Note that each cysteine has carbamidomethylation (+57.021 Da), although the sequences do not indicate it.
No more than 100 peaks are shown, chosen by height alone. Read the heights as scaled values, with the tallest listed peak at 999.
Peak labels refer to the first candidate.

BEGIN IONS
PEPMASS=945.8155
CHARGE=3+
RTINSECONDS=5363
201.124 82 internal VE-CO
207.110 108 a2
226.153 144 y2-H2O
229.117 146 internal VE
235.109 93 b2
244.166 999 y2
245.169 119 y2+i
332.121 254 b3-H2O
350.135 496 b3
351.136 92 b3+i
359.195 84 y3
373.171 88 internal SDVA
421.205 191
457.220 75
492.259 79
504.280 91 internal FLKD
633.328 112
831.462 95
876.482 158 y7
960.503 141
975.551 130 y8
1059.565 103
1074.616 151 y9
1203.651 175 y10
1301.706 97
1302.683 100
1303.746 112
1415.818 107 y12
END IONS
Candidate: FSDVAGAEEEKQELVEVVEFLKDPK (90%)
Modified residues: none
Share of listed intensity explained: 76%
Bonds covered: 9 of 24
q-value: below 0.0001
Protein: ATP-dependent zinc metalloprotease FtsH (ftsH, O69076)
Location: 186-210
Organism: Streptococcus pneumoniae
Order not shown by the fragments: F1-S2, V4-E13, L14-V15, E19-K22, P24-K25

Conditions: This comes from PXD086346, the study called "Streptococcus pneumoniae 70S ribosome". Sample species: Streptococcus pneumoniae TIGR4. Experimental condition: strain: TIGR4; material: purified 70S ribosome; genotype: wild type; extract: in-gel trypsin digest, three gel slices. The protein sample was treated with trypsin for digestion. Data were collected on Q Exactive HF.